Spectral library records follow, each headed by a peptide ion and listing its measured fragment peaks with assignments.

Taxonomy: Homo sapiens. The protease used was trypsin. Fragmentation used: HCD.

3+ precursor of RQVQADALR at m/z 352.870
110.072/4.52
112.088/2.48 [imm. R-NH3]
129.067/12.83
129.091/2.19
134.575/2.36 [b2-NH3++]
136.076/6.77
155.082/3.03
157.109/3.09 [y1-H2O]
158.093/3.32 [y1-NH3]
159.077/4.32 [int AD-CO]
170.111/10.54
175.120/24.19 [y1]
178.625/22.55
183.077/2.81
183.113/2.86
187.072/8.36 [int AD]
192.623/2.83 [b3++]
195.089/2.97
201.101/1.30
201.136/3.77
222.125/6.30
228.135/3.75 [int QV]
235.132/2.81
235.625/3.06
237.638/4.63 [y4++]
239.115/1.26
242.654/4.91
244.138/21.51
248.139/2.73 [b4-NH3++]
256.652/21.47 [b4++]
257.174/3.52 [a2]
268.141/2.19 [b2-NH3]
269.659/4.10
271.178/3.38 [y2-NH3]
273.158/1.19 [y5++]
274.188/15.44
285.168/68.55 [b2]
288.204/21.61 [y2]
292.105/2.15
292.171/4.88 [b5++]
295.012/8.29
298.105/3.19
301.131/11.61
305.993/4.06
309.131/1.28
324.204/3.27
328.182/8.34 [y6-H2O++]
347.196/1.20 [precursor-NH3+++]
347.528/2.12
356.242/23.65 [a3]
359.242/58.79 [y3]
361.185/4.03
363.189/5.71
367.210/5.86 [b3-NH3]
374.182/3.15
384.237/88.48 [b3]
391.700/11.51
396.693/2.42
401.264/55.13
402.179/11.08
403.231/2.93
416.549/1.96
419.205/3.95
431.204/2.60
431.699/5.10
432.221/3.32
432.575/2.51
439.716/2.72
440.208/8.49
442.277/2.28
445.202/2.00
445.697/1.14
448.723/16.16
454.207/8.76
456.258/3.04 [y4-H2O]
457.242/2.00 [y4-NH3]
472.764/1.28
474.269/82.23 [y4]
484.301/3.25 [a4]
484.771/2.23
493.778/2.26
494.275/2.74
495.270/4.01 [b4-NH3]
497.253/1.21
504.737/3.25
512.296/39.43 [b4]
519.257/2.31
527.294/5.45 [y5-H2O]
538.312/2.17
545.307/100.00 [y5]
566.305/5.94 [b5-NH3]
583.334/7.03 [b5]
588.313/11.11
623.257/1.19
638.329/6.96
655.354/1.17 [y6-H2O]
656.339/34.23 [y6-NH3]
673.365/8.06 [y6]
681.333/4.83 [b6-NH3]
698.362/3.58 [b6]
ID confidence: 99%

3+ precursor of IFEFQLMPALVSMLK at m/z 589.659
120.081/11.52 [imm. F]
129.102/1.34 [y1-H2O]
130.086/2.13 [y1-NH3]
141.102/7.56 [int PA-CO]
147.112/5.05 [y1]
169.097/12.45 [int PA]
231.112/2.91
233.164/11.32 [a2]
242.149/2.57 [int QL]
249.122/3.56 [int FE-CO]
259.107/3.26 [int FE-H2O]
260.197/4.85 [y2]
261.160/9.63 [b2]
276.134/10.63 [int FQ]
277.117/11.96 [int FE]
282.181/12.21 [int PAL]
300.137/2.66 [int MPA]
318.147/2.42 [int VSM]
333.168/4.25
353.253/3.17
355.231/1.12
369.161/1.15
381.248/7.16 [int PALV]
387.166/10.42 [int EFQ-H2O]
389.218/8.67 [int FQL]
390.201/12.63 [b3]
391.195/1.06
391.236/4.11 [y3]
405.178/7.85 [int EFQ]
413.218/1.30 [int LMPA]
424.185/6.85 [int FEF]
429.759/32.30 [y8++]
441.209/1.02
450.268/1.02
458.268/2.12
468.280/3.77 [int PALVS]
478.269/18.66 [y4]
482.241/4.93
485.273/3.37
500.250/6.62
501.244/2.93
502.306/1.77
503.288/3.10
507.223/1.19
509.274/3.15 [a4]
518.260/7.94 [int EFQL]
523.323/2.24
537.272/7.90 [b4]
552.244/7.21 [int FEFQ]
554.300/5.88
560.313/1.31 [y5-NH3]
571.395/2.09
577.338/14.76 [y5]
581.309/6.63
595.330/1.03
599.319/6.68 [int PALVSM]
613.341/3.79
614.327/2.27
620.311/4.06
631.347/3.88
637.331/5.44 [a5]
647.318/1.18 [b5-H2O]
648.301/4.50 [b5-NH3]
650.366/1.11
665.328/28.83 [b5]
684.411/2.16
690.421/21.19 [y6]
703.346/1.12
707.385/1.01
712.406/4.50
733.389/5.08
750.418/4.65 [a6]
760.398/2.27 [b6-H2O]
761.466/16.56
778.412/20.96 [b6]
840.499/2.49 [y8-H2O]
858.510/100.00 [y8]
864.419/1.17
909.453/2.00 [b7]
910.454/2.11 [b7 M+1]
989.548/4.23 [y9]
1102.634/2.61 [y10]
ID confidence: 99%

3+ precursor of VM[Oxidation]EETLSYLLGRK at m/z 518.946
102.055/3.98 [imm. E]
119.049/3.30
120.081/5.11
129.102/5.55 [y1-H2O]
130.086/4.25 [y1-NH3]
136.076/96.83 [imm. Y]
147.113/6.69 [y1]
155.118/11.79
166.086/89.84
167.056/3.24
183.113/14.05 [b2-CH4SO]
185.092/3.65
187.144/7.07 [int TL-CO]
195.077/2.82
199.181/3.33
201.123/2.99 [int LS]
213.087/7.79 [int ET-H2O]
215.139/4.48 [int TL]
223.108/10.14 [int SY-CO]
230.084/11.87
231.098/8.06 [int ET]
232.140/12.85
237.163/10.46 [y4++]
241.082/5.15
247.111/27.22 [b2]
249.090/5.23 [int M[Oxidation]E-CO]
249.159/6.98
251.103/5.63 [int SY]
259.072/2.60
259.096/7.24
277.085/15.67 [int M[Oxidation]E]
293.705/13.95 [y5++]
299.062/13.88
303.214/3.36 [y2]
312.155/2.69 [b3-CH4SO]
324.119/4.43
327.215/3.54 [int LGR]
342.130/16.04 [int EET-H2O]
343.208/4.24 [y3-NH3]
345.224/18.84
360.140/8.72 [int EET]
360.235/57.57 [y3]
375.237/8.87 [y6++]
376.154/6.84 [b3]
394.677/3.37
403.684/2.56
406.128/12.35 [int M[Oxidation]EE]
415.035/3.04
418.753/12.50 [y7++]
427.219/2.52
440.297/2.56 [int LLGR]
441.196/2.75 [b4-CH4SO]
455.214/5.48
456.294/4.80 [y4-NH3]
458.308/12.52
464.590/9.45
473.319/100.00 [y4]
475.289/5.95
485.921/4.25 [y12+++]
489.164/8.02
497.612/18.92 [precursor-CH4SO+++]
505.196/6.59 [b4]
507.174/6.24 [int M[Oxidation]EET]
524.234/5.35
525.819/13.04 [y9++]
542.244/7.14 [b5-CH4SO]
581.336/4.88 [y10-H2O++]
586.403/64.65 [y5]
588.232/9.52 [b5-H2O]
590.341/13.62 [y10++]
602.248/4.11
606.242/9.87 [b5]
621.370/5.18
636.849/3.03
645.856/18.96 [y11-H2O++]
654.861/41.82 [y11++]
657.252/3.14
687.868/3.97
690.392/2.60
696.380/18.31 [y12-CH4SO++]
701.315/3.81 [b6-H2O]
708.405/6.71
710.371/2.69
719.328/4.72 [b6]
724.354/5.03
728.379/33.89 [y12++]
742.361/7.07 [b7-CH4SO]
749.467/36.79 [y6]
770.334/4.65
788.349/10.33 [b7-H2O]
806.356/4.94 [b7]
818.507/2.58
819.486/3.59
820.316/2.60
836.499/55.03 [y7]
887.415/3.17
905.422/5.01 [b8-CH4SO]
949.583/13.15 [y8]
1050.629/13.89 [y9]
1179.671/5.20 [y10]
ID confidence: 99%

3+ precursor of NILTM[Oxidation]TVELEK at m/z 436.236
100.113/9.30
102.055/10.45 [imm. E]
113.108/3.12
120.081/17.81
125.107/2.98
127.087/2.74
128.107/8.06
129.067/4.68
129.102/39.01 [y1-H2O]
130.065/3.07
130.086/31.52 [y1-NH3]
136.076/9.68
138.092/3.10
141.102/23.02
142.123/6.79
143.118/3.35
147.113/40.31 [y1]
152.106/3.55
155.118/22.55
157.097/3.77
159.092/8.97
166.086/5.68
169.133/3.56
170.060/3.21
173.129/6.68 [int TV-CO]
175.119/10.55
183.113/22.78 [int TV-H2O]
185.092/4.41
187.145/14.58 [int LT-CO]
197.129/22.68 [int LT-H2O]
199.181/5.18 [int IL-CO]
200.140/100.00 [a2]
201.123/6.98 [int TV]
211.108/4.01 [b2-NH3]
214.054/2.93
215.139/32.54 [int LT]
222.124/3.65
225.123/8.70 [int EL-H2O]
227.176/3.14 [int IL]
228.134/21.92 [b2]
229.119/5.48 [int VE]
231.080/6.14 [int TM[Oxidation]-H2O]
234.145/2.93
237.160/2.95
240.134/11.90
243.134/12.09 [int EL]
249.090/12.71 [int TM[Oxidation]]
255.146/3.72
258.145/30.71 [y2-H2O]
260.196/2.96
272.173/3.14
276.155/20.89 [y2]
279.170/5.67
282.655/2.68
286.145/3.09
288.203/3.23
302.113/2.64
302.153/4.37
307.165/7.86
308.160/5.63
312.157/3.16 [int TVE-H2O]
320.181/3.18
323.184/2.86
330.166/4.17 [int TVE]
331.234/3.34
332.127/5.64 [int TM[Oxidation]T-H2O]
341.218/4.61 [b3]
342.205/3.26 [int VEL]
350.138/2.55 [int TM[Oxidation]T]
353.218/2.79
355.184/5.71
373.148/5.70
389.240/19.89 [y3]
392.215/3.06
395.194/3.18
403.201/3.80
412.215/2.70
424.258/2.71 [b4-H2O]
425.233/3.46
442.267/3.41 [b4]
442.739/6.20
445.210/5.07
446.260/4.15
472.287/2.97
473.284/3.51
474.741/4.81 [y8-H2O++]
482.258/2.88
500.272/25.93 [y4-H2O]
516.284/3.38
518.282/38.26 [y4]
617.351/11.40 [y5]
632.343/6.32
700.388/5.65 [y6-H2O]
718.398/12.63 [y6]
728.380/3.33
743.442/8.43
783.421/5.86
801.433/4.69 [y7-CH4SO]
847.422/6.90 [y7-H2O]
865.425/2.54
ID confidence: 99%